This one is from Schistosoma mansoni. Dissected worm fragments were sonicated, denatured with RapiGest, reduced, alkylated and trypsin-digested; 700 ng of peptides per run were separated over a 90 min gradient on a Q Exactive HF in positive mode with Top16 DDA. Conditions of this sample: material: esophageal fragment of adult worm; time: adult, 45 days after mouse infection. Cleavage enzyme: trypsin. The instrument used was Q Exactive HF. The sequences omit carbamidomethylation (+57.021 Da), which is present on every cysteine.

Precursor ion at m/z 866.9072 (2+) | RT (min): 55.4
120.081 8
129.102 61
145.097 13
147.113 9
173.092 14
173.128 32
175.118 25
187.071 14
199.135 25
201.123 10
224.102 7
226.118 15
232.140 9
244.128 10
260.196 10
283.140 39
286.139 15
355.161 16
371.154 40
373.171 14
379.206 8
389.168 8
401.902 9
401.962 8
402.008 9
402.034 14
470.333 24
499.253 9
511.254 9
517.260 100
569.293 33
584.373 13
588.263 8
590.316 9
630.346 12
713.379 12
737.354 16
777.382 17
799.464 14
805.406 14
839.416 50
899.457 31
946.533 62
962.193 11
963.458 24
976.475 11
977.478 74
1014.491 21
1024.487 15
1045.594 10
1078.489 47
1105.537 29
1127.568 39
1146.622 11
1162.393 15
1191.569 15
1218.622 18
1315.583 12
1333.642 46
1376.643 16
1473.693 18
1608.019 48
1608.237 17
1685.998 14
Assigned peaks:
129.102,y1-18
145.097,a2
147.113,y1
173.092,b2
283.140,int. PGQ
371.154,int. PSGE
499.253,y5-18
511.254,int. PGQLD
517.260,y5
630.346,y6
713.379,y7-64
737.354,y13^2
777.382,y7
899.457,y8-64
963.458,y8
1014.491,y9-64
1078.489,y9
1127.568,y10-64
1191.569,y10
1376.643,y12
1473.693,y13
Best candidate: TASPGQLDWM[Oxidation]LPSGEK [probable, 90%]
Modifications: oxidation on M10; Formula: C75H117N19O26S; Error: -8.0 ppm; Matched intensity: 40%; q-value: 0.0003; Neutral mass: 1731.800 Da; Order not shown by the fragments: T1-A2, G5-Q6, P12-E15
Likely co-fragmented peptide: GEVLDLQHGQQFFGR, charge 2, m/z 865.93; its peaks: y1 175.118, b2 187.071, y2 232.140, b3 286.139, y3 379.206, y7 839.416, y8 976.475